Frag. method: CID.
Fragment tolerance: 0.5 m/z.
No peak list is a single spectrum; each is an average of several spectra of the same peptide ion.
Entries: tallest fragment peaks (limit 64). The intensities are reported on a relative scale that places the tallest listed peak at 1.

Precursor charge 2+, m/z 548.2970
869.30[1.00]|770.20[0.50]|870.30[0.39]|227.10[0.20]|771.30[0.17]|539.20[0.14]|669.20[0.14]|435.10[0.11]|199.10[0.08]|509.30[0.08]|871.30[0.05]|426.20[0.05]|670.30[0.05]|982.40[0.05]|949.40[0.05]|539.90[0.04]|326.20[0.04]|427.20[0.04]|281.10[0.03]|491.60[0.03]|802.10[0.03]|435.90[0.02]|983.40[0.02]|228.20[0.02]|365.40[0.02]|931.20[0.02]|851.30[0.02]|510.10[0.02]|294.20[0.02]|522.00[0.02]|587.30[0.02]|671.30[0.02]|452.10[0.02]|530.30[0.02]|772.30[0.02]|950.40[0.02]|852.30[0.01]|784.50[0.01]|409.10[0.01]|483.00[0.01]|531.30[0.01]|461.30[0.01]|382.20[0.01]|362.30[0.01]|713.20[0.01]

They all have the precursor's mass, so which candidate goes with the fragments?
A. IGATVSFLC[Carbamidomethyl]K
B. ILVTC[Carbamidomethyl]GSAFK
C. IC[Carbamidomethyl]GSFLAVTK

B

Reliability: 0.99
Peak identities: 869.30 y8 | 770.20 y7 | 870.30 y8 M+1 | 227.10 b2 | 771.30 y7 M+1 | 539.20 prec-H2O²⁺ | 669.20 y6 | 435.10 y4-NH3 or y8²⁺ | 199.10 a2 | 509.30 y5 | 426.20 y8-H2O²⁺ | 670.30 y6 M+1 | 982.40 y9 | 949.40 b9 | 326.20 b3 | 427.20 b4 | 491.60 y9²⁺ | 983.40 y9 M+1 | 510.10 y5 M+1 | 950.40 b9 M+1